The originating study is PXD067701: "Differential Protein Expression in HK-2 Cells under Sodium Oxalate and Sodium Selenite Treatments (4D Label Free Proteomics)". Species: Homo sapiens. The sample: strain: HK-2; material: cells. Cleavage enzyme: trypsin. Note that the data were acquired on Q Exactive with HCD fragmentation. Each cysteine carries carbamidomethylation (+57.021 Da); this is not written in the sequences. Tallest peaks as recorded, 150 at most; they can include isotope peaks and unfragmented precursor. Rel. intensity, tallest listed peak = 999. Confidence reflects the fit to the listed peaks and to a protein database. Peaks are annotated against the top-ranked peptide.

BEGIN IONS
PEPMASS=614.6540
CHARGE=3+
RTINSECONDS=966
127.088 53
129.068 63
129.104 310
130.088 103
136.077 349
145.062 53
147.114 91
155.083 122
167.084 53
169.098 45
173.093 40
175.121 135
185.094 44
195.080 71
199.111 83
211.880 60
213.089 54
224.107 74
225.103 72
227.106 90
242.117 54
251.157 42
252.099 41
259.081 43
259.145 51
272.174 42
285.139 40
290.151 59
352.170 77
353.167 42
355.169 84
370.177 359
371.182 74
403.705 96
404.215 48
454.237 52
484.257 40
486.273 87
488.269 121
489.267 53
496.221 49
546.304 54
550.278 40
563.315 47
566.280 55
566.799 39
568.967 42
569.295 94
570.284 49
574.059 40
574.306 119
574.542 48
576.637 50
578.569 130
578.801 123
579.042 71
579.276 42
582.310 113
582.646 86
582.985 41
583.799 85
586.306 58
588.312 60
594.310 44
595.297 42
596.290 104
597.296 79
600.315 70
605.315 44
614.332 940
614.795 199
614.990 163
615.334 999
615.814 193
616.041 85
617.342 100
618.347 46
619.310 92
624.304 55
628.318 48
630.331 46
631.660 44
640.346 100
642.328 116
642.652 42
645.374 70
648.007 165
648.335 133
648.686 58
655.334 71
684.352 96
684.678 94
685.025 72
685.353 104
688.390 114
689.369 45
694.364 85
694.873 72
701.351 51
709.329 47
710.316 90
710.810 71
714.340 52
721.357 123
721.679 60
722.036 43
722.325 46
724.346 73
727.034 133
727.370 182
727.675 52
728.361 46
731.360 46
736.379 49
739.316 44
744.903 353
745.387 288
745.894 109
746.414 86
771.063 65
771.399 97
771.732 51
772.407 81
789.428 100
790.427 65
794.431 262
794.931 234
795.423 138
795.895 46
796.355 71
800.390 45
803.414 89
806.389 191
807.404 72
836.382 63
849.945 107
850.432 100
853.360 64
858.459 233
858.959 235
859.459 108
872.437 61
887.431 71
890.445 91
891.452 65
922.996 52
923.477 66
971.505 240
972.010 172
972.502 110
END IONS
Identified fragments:
- 147.114: y1
- 546.304: y4
- 617.342: y5
- 789.428: y7
- 486.273: b5
- 640.346: b7
- 803.414: b8
- 890.445: b9
- 129.104: y1-H2O
- 130.088: y1-NH3
- 600.315: y5-NH3
- 872.437: b9-H2O
- 136.077: Y immonium
- 618.347: y5+i
- 790.427: y7+i
- 891.452: b9+i
Suggested sequence: KTGQAPGYSYTAANK(+43.01)NK
Probability: 65%
Lower-ranked matches: KTGQAPGYSYTAANKNK(+43.01) (confidence 10%)
Localization is not certain.